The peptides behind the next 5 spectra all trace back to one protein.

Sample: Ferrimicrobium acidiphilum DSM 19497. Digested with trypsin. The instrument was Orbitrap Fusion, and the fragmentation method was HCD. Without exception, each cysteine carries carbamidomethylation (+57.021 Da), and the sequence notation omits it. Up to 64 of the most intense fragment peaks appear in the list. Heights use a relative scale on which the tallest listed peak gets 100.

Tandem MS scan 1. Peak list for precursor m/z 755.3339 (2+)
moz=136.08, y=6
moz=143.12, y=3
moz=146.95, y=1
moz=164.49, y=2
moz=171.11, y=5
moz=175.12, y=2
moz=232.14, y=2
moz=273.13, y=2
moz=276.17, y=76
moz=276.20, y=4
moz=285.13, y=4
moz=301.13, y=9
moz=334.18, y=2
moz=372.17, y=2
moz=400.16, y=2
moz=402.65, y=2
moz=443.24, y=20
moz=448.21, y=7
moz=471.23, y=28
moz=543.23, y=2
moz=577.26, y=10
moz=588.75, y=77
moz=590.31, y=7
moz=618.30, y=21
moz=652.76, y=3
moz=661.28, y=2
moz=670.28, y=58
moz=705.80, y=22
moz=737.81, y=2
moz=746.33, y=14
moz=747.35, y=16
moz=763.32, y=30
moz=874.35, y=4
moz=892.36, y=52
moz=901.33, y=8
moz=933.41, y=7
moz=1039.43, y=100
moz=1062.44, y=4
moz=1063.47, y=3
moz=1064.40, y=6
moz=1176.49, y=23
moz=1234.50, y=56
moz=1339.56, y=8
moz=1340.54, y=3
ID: VAYHFEGEEGDTR
Match confidence: 99%
Peak labels:
1039.43  y9
588.75  y10++
276.17  y2
670.28  y11++
1234.50  b11
892.36  y8
763.32  y7
471.23  b4
1176.49  y10
705.80  y12++
618.30  b5
443.24  a4
747.35  b6
746.33  parent-H2O++
577.26  y5
301.13  internal YH
1339.56  y11
590.31  a5
933.41  b8
448.21  y4
136.08  Imm-Y
171.11  b2
874.35  y8-H2O
285.13  internal HF
1062.44  b9
143.12  a2
273.13  internal YH-CO
661.28  y11-H2O++
372.17  internal AYH
175.12  y1

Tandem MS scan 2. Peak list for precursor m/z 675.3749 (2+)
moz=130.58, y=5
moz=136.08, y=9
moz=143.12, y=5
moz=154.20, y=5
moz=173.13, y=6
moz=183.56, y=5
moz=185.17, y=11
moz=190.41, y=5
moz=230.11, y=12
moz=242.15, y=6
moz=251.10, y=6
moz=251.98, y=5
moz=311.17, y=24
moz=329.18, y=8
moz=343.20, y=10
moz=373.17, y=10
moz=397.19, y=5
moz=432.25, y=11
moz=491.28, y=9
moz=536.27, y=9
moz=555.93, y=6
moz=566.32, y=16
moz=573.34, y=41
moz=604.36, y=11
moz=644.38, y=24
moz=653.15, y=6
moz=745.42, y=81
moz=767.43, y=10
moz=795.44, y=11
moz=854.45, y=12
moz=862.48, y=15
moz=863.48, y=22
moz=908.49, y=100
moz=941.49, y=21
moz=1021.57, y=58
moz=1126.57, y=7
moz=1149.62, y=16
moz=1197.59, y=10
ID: VTQLYTAPTSIR
Match confidence: 99%
Peak labels:
908.49  y8
745.42  y7
1021.57  y9
573.34  y5
644.38  y6
311.17  b3-H2O
566.32  y10-H2O++
1149.62  y10
230.11  internal TQ
343.20  internal TQL
136.08  Imm-Y
329.18  b3
173.13  a2
242.15  internal QL

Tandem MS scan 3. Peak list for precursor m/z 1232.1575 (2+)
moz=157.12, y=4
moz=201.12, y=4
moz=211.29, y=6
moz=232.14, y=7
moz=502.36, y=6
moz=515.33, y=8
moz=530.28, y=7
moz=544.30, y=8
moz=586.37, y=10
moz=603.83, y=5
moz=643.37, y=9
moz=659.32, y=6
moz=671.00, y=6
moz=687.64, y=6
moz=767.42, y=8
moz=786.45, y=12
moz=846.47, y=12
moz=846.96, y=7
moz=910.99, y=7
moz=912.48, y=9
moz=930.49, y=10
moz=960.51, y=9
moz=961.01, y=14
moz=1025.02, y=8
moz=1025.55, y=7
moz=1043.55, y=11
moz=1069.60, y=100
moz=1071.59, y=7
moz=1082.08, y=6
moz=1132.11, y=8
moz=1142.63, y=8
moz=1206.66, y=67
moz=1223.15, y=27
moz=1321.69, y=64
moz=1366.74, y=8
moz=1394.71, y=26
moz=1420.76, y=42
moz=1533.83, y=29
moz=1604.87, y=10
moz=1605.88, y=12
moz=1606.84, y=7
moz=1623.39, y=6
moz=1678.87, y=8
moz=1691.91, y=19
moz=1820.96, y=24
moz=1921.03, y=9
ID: ISTLEVESALVDHPSVAEAAVIGR
Match confidence: 99%
Peak labels:
1069.60  y11
1206.66  y12
1321.69  y13
1420.76  y14
1533.83  y15
1223.15  parent-H2O++
1394.71  b13
1820.96  y18
1691.91  y17
961.01  y19++ 13C
846.47  y17++
786.45  y8
1605.88  y16 13C
1043.55  b10
930.49  b9
586.37  y6
1604.87  y16
643.37  b6
912.48  b9-H2O
960.51  y19++
1132.11  y22++
1142.63  b11
1025.02  y20++
544.30  b5
767.42  y15++
515.33  y5
1025.55  b10-H2O
910.99  y18++
232.14  y2
603.83  y12++
201.12  b2

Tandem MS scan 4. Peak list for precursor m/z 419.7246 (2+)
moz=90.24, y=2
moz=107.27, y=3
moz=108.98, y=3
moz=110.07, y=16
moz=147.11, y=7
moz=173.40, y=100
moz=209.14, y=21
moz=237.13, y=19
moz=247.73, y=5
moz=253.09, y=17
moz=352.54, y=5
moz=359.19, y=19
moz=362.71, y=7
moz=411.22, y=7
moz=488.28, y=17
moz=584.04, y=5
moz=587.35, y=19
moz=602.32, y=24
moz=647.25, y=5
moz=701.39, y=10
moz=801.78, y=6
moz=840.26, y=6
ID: HVAATPDK
Match confidence: 99%
Peak labels:
602.32  y6
209.14  a2
359.19  y3
237.13  b2
110.07  Imm-H
701.39  y7
147.11  y1

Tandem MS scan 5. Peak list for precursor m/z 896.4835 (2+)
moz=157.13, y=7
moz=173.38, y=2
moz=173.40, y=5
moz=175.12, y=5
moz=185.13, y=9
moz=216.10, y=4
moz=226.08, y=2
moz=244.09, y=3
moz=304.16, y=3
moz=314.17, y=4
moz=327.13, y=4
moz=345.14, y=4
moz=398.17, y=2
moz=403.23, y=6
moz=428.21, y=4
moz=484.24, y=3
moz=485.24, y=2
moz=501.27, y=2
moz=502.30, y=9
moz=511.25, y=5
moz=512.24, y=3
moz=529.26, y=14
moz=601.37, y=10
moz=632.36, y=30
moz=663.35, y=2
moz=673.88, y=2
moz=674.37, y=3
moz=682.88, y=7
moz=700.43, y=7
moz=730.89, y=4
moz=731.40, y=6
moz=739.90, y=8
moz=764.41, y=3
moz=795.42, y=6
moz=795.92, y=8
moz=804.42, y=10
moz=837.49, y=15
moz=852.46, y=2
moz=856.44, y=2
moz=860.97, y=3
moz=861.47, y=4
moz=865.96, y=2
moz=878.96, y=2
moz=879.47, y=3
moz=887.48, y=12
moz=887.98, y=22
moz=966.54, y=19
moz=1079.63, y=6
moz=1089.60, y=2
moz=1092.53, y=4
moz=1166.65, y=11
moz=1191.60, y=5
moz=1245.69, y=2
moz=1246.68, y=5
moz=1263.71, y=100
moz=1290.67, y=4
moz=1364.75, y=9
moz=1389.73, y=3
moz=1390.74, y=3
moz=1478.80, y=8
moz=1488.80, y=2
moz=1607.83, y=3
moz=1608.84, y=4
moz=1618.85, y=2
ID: ALENTPSIEHVVVVER
Match confidence: 99%
Peak labels:
1263.71  y11
632.36  y11++
887.98  parent-NH3++
966.54  y8
837.49  y7
529.26  b5
887.48  parent-H2O++
1166.65  y10
804.42  y14++
601.37  y5
502.30  y4
1364.75  y12
185.13  b2
795.92  y14-NH3++
739.90  y13++
1478.80  y13
157.13  a2
700.43  y6
682.88  y12++
403.23  y3
795.42  y14-H2O++
1079.63  y9
731.40  y13-NH3++
511.25  b5-H2O
175.12  y1
1246.68  y11-NH3
1191.60  b11
314.17  b3
1092.53  b10
428.21  b4
327.13  internal ENT-H2O
861.47  y15++ 13C
1290.67  b12
216.10  internal NT
1608.84  y14 13C
730.89  y13-H2O++
345.14  internal ENT
244.09  internal EN
674.37  y12-NH3++
1390.74  b13 13C
304.16  y2
1607.83  y14
1389.73  b13
860.97  y15++
501.27  a5
673.88  y12-H2O++
852.46  y15-NH3++
226.08  internal EN-H2O
1245.69  y11-H2O
1488.80  b14
663.35  internal PSIEHV

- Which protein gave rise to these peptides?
  Acetate--CoA ligase (acsA2, A0A0D8FRT3).

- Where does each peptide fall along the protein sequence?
  HVAATPDK (89-96), VAYHFEGEEGDTR (97-109), ALENTPSIEHVVVVER (208-223), VTQLYTAPTSIR (352-363), ISTLEVESALVDHPSVAEAAVIGR (534-557).

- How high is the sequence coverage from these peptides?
  The peptides cover 73 of the 659 residues, i.e. 11%.